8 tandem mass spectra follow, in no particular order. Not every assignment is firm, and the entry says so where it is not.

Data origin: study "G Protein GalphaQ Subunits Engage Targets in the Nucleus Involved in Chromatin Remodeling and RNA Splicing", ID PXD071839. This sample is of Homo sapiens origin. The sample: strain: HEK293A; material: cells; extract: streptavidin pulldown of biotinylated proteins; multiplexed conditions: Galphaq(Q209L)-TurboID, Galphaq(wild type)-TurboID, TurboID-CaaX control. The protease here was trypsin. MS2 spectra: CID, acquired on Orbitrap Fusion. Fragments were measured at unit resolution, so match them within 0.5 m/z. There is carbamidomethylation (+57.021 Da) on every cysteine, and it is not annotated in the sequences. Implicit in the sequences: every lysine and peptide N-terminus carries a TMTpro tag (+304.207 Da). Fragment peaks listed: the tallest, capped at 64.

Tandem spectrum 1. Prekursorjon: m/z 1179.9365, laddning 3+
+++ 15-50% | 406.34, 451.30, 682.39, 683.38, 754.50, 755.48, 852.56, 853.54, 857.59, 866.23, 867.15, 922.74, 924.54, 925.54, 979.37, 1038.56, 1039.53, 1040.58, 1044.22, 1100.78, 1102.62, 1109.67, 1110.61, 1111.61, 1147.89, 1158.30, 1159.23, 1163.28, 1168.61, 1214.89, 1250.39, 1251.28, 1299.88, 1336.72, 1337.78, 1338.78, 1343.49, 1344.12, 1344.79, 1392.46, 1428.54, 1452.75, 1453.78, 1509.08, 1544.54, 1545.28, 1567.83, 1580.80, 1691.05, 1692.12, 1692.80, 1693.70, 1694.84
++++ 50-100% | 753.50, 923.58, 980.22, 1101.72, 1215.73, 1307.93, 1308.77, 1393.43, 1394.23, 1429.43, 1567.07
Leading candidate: TPGAVNACHLSCSALLQDN(+0.98)IADAVACAK at M+1
How sure: 70%
Close rivals: TPGAVN(+0.98)ACHLSCSALLQDNIADAVACAK at M+1, 15%
Peak identities under the best match: 406.34 is b1; 451.30 is y1; 682.39 is y3; 753.50 is y4; 852.56 is y5; 866.23 is b14(2+); 922.74 is b15(2+); 923.58 is y6; 924.54 is y6+i; 979.37 is b16(2+); 1038.56 is y7; 1100.78 is b18(2+); 1109.67 is y8; 1158.30 is b19(2+); 1163.28 is y19(2+); 1214.89 is b20(2+); 1250.39 is b21(2+); 1307.93 is b22(2+); 1337.78 is y10; 1338.78 is y10+i; 1343.49 is b23(2+); 1428.54 is b25(2+); 1452.75 is y11; 1580.80 is y12; 1693.70 is y13; 1694.84 is y13+i

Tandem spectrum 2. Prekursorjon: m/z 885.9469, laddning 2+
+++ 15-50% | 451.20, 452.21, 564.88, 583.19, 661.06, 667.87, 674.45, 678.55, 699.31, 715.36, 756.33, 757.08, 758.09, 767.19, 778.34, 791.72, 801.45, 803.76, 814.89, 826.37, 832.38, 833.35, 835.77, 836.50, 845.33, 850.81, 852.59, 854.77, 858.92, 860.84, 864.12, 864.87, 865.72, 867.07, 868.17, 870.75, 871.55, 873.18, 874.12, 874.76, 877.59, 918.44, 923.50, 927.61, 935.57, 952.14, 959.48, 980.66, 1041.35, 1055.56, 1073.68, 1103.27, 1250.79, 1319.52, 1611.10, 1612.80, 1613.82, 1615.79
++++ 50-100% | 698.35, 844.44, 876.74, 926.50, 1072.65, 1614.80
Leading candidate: FMDLDELQNQGR at M+1
How sure: 99%
Close rivals: none close
Molecular formula: C69[13C]7H121N19[15N]2O25S | Theoretical neutral mass: 1768.8739 Da | Cleavages seen: 5 of 11 | Order not shown by the fragments: F1-M2, L7-R12
Peak identities: 583.19 is b2; 698.35 is b3; 699.31 is b3+i; 715.36 is y6; 826.37 is y7-18; 844.44 is y7; 845.33 is y7+i; 876.74 is precursor-18(2+); 926.50 is b5; 927.61 is b5+i; 959.48 is y8; 1055.56 is b6 or y9-17; 1072.65 is y9; 1073.68 is y9+i

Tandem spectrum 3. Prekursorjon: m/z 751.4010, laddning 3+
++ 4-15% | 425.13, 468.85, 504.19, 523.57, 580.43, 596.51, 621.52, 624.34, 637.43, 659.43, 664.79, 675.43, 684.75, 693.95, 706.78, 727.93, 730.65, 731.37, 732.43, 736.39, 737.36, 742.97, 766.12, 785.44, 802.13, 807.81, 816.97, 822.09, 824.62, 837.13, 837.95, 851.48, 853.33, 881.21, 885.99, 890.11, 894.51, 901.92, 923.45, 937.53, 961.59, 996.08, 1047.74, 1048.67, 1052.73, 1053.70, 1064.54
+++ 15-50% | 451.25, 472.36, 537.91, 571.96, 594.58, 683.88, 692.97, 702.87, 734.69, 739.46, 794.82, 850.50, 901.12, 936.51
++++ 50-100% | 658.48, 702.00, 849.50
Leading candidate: EHIMQMLQSPDWK at M+1
How sure: 99%
Close rivals: none close
Molecular formula: C88[13C]14H161N21[15N]4O27S2 | Theoretical neutral mass: 2250.1786 Da | Cleavages seen: 7 of 12 | Order not shown by the fragments: E1-Q5, P10-D11
Peak identities: 451.25 is y1; 468.85 is y5(2+); 472.36 is b5(2+); 537.91 is b6(2+); 594.58 is b7(2+); 637.43 is y2; 658.48 is b8(2+); 692.97 is b9-18(2+); 702.00 is b9(2+); 807.81 is b11(2+); 849.50 is y4; 850.50 is y4+i; 936.51 is y5; 937.53 is y5+i; 1064.54 is y6

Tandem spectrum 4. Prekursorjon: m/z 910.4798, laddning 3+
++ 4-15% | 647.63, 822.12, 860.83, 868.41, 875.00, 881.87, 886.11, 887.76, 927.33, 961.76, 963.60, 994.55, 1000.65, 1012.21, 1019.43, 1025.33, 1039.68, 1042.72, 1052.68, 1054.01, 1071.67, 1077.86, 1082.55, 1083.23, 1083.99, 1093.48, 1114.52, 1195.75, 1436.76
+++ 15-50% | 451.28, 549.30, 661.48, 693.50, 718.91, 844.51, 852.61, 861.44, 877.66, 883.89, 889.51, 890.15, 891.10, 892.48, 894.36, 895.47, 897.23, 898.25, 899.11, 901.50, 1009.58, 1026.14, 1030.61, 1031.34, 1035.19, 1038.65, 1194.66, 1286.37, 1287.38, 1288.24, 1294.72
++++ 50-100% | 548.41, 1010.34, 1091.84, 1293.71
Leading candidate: FQISNN(+0.98)GQVPCHFSFIPK
How sure: 90%
Close rivals: none close
Molecular formula: C113[13C]14H191N27[15N]4O33S | Theoretical neutral mass: 2728.4292 Da | Cleavages seen: 10 of 17 | Order not shown by the fragments: F1-I3, S4-N6, G7-Q8, P10-H12
Peak identities: 451.28 is y1; 548.41 is y2; 549.30 is y2+i; 647.63 is b9(2+); 661.48 is y3; 693.50 is b3; 718.91 is y9(2+); 844.51 is b12(2+); 895.47 is y5; 961.76 is b14(2+); 1009.58 is b6; 1026.14 is b15-18(2+); 1035.19 is b15(2+); 1042.72 is y6; 1082.55 is b16-18(2+); 1091.84 is b16(2+); 1194.66 is b8; 1195.75 is b8+i; 1293.71 is b9; 1294.72 is b9+i; 1436.76 is y9

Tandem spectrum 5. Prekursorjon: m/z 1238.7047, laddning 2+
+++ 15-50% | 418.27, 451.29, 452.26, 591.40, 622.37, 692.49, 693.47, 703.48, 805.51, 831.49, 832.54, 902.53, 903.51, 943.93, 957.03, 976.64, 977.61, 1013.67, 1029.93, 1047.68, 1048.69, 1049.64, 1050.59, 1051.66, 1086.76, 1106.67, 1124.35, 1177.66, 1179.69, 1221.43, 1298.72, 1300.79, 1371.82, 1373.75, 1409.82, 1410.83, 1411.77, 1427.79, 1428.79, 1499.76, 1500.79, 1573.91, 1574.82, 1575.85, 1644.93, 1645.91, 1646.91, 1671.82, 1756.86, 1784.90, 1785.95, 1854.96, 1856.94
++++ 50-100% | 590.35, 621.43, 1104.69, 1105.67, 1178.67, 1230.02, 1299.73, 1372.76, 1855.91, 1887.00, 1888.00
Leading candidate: IGDLQAFQGHGAGN(+0.98)LAGLK
How sure: 75%
Close rivals: IGDLQAFQ(+0.98)GHGAGNLAGLK, 5%; IGDLQAFQGHGAGNLAGLK at M+1, 5%
Peak identities under the best match: 418.27 is b1; 451.29 is y1; 452.26 is y1+i; 590.35 is b3; 591.40 is b3+i; 621.43 is y3; 622.37 is y3+i; 692.49 is y4; 693.47 is y4+i; 703.48 is b4; 805.51 is y5; 831.49 is b5; 902.53 is b6; 943.93 is y16(2+); 957.03 is b17(2+); 977.61 is y7; 1013.67 is b18(2+); 1029.93 is y18(2+); 1049.64 is b7; 1105.67 is y9; 1106.67 is y9+i; 1177.66 is b8; 1230.02 is precursor-18(2+); 1299.73 is y11; 1300.79 is y11+i; 1371.82 is b10; 1409.82 is y12-18; 1410.83 is y12-18+i; 1427.79 is y12; 1428.79 is b11; 1499.76 is b12; 1574.82 is y13; 1575.85 is y13+i; 1645.91 is y14; 1646.91 is y14+i; 1671.82 is b14; 1756.86 is y15-17 or a15; 1784.90 is b15; 1785.95 is b15+i; 1855.91 is b16; 1856.94 is b16+i; 1887.00 is y16; 1888.00 is y16+i

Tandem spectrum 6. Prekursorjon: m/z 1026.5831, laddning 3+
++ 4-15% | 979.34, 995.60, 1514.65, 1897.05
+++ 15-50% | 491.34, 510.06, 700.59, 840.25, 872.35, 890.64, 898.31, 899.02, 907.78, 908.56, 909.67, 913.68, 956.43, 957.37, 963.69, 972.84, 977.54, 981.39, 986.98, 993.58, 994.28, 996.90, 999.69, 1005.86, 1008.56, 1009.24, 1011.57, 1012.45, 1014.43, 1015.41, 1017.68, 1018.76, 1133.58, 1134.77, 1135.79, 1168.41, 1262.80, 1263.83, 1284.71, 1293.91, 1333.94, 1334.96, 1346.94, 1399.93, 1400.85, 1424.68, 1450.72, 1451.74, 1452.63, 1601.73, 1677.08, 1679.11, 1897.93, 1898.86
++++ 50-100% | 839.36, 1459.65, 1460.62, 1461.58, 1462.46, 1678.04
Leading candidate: WTTSQLLQ(+0.98)HPFVTVDSNKPIR at M+1
How sure: 55%
Close rivals: WTTSQLLQHPFVTVDSNKPIR at M+2, 30%
Peak identities under the best match: 491.34 is b1; 510.06 is y6(2+); 839.36 is y12(2+); 890.64 is b5-18; 907.78 is y13(2+); 908.56 is b5; 909.67 is b5+i; 913.68 is y5-18; 972.84 is b14(2+); 1018.76 is y6; 1134.77 is b7; 1135.79 is b7+i; 1293.91 is y20(2+); 1333.94 is y9; 1346.94 is b18(2+); 1451.74 is b20(2+); 1677.08 is y12

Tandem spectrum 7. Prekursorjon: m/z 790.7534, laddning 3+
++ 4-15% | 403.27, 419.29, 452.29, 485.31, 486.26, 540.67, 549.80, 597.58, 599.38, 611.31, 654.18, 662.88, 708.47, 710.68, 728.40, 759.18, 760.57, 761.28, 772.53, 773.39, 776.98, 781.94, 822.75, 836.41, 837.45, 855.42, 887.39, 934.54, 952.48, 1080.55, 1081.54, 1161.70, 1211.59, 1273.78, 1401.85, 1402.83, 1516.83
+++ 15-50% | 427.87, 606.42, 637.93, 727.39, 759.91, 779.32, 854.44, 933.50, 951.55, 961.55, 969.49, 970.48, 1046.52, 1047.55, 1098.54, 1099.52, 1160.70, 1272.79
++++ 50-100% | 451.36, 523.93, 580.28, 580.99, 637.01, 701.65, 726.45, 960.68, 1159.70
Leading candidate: LEEEQIILEDQN(+0.98)CK
How sure: 98%
Close rivals: none close
Molecular formula: C89[13C]14H170N20[15N]4O36S | Theoretical neutral mass: 2369.2281 Da | Cleavages seen: 10 of 13 | Order not shown by the fragments: L1-E4
Peak identities: 403.27 is b4(2+); 427.87 is y4(2+); 451.36 is y1; 452.29 is y1+i; 485.31 is y5(2+); 523.93 is b6(2+); 549.80 is y6(2+); 580.28 is b7(2+); 606.42 is y7(2+); 611.31 is y2; 637.01 is b8(2+); 662.88 is y8(2+); 701.65 is b9(2+); 708.47 is y3-18; 726.45 is y3; 727.39 is y3+i; 759.18 is b10(2+); 836.41 is y4-18; 837.45 is y4-17; 854.44 is y4; 855.42 is y4+i; 933.50 is b5; 934.54 is b5+i; 951.55 is b13-18(2+) or y5-18; 960.68 is b13(2+); 969.49 is y5; 970.48 is y5+i; 1046.52 is b6; 1047.55 is b6+i; 1080.55 is y6-18; 1098.54 is y6; 1099.52 is y6+i; 1159.70 is b7; 1160.70 is b7+i; 1211.59 is y7; 1272.79 is b8; 1273.78 is b8+i; 1401.85 is b9; 1402.83 is b9+i; 1516.83 is b10

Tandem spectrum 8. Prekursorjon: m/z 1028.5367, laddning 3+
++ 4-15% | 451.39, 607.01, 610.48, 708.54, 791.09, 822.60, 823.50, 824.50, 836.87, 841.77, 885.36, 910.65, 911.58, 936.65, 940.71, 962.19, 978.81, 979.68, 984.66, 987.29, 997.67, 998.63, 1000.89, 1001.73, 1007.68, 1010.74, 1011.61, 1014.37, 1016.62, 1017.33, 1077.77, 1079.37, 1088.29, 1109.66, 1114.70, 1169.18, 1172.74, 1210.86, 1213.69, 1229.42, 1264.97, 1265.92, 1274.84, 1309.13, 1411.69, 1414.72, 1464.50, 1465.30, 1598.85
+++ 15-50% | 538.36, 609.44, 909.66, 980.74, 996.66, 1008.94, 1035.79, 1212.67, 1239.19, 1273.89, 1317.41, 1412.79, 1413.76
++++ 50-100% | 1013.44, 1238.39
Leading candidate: M(+15.99)SGDLSSN(+0.98)VTVSVTSSTISSNVASK
How sure: 90%
Close rivals: none close
Molecular formula: C115[13C]14H221N29[15N]4O50S | Theoretical neutral mass: 3082.5837 Da | Cleavages seen: 14 of 24 | Order not shown by the fragments: M1-L5, S7-V9, T10-V11, S12-V13, T14-S16
Peak identities: 451.39 is y1; 538.36 is y2; 609.44 is y3; 610.48 is y3+i; 708.54 is y4; 791.09 is b13-18(2+); 822.60 is y5; 823.50 is y5+i; 824.50 is b5; 836.87 is y14(2+); 909.66 is y6; 910.65 is y6+i; 911.58 is b6; 936.65 is y16(2+); 996.66 is y7; 997.67 is y7+i; 1035.79 is b18-18(2+); 1079.37 is b19-18(2+); 1088.29 is b19(2+); 1109.66 is y8; 1210.86 is y9; 1212.67 is b9; 1213.69 is b9+i; 1229.42 is b22-18(2+); 1238.39 is b22(2+); 1264.97 is b23-18(2+) or y23-17(2+); 1273.89 is b23(2+); 1317.41 is b24(2+); 1412.79 is b11; 1413.76 is b11+i; 1598.85 is b13